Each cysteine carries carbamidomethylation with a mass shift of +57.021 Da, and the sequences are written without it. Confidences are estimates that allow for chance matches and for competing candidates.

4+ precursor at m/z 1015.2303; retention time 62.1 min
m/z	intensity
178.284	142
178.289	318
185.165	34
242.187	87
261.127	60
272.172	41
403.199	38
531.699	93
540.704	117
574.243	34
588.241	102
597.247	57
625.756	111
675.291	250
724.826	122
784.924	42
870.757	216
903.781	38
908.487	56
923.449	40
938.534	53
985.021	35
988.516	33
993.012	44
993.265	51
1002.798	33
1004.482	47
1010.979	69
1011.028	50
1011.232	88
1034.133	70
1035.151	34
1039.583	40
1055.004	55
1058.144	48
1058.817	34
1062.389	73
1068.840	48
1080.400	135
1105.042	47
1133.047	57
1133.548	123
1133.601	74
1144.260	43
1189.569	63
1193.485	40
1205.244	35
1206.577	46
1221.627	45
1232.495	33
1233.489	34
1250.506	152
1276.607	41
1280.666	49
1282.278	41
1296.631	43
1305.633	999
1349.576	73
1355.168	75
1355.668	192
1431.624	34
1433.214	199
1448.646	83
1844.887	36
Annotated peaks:
908.487 → y8
1133.601 → y10
1280.666 → y11
1844.887 → y16
1004.482 → y17++
1055.004 → y18++
1133.047 → y20++
1206.577 → y21++
1305.633 → y23++
870.757 → y23+++
1355.168 → y24++
903.781 → y24+++
1433.214 → y26++
261.127 → b2
1080.400 → b9
1193.485 → b10
1250.506 → b11
1349.576 → b12
1448.646 → b13
1296.631 → y23-H2O++
1062.389 → b9-H2O
1232.495 → b11-H2O
1233.489 → b11-NH3
1431.624 → b13-NH3
1010.979 → prec-NH3++++
403.199 → internal-PTFG
1011.232 → prec-NH3++++ isotope
1133.548 → y20++ isotope
1355.668 → y24++ isotope
Candidate sequences:
* M[+15.9949]IEACDENTIGVVPTFGVTYTGNYEFPQPLHDALDK (confidence 90%)
Mods: oxidation on M1
Formula: C180H269N43O60S2
Precursor error: +3.9 ppm
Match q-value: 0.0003
Observed mass: 4056.892 Da

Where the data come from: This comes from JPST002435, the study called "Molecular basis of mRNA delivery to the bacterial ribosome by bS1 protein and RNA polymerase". The material is from Escherichia coli. Sample conditions: fraction: peptide SEC fraction 5. Protease used: trypsin. MS/MS on Orbitrap Fusion Lumos, fragmentation by HCD.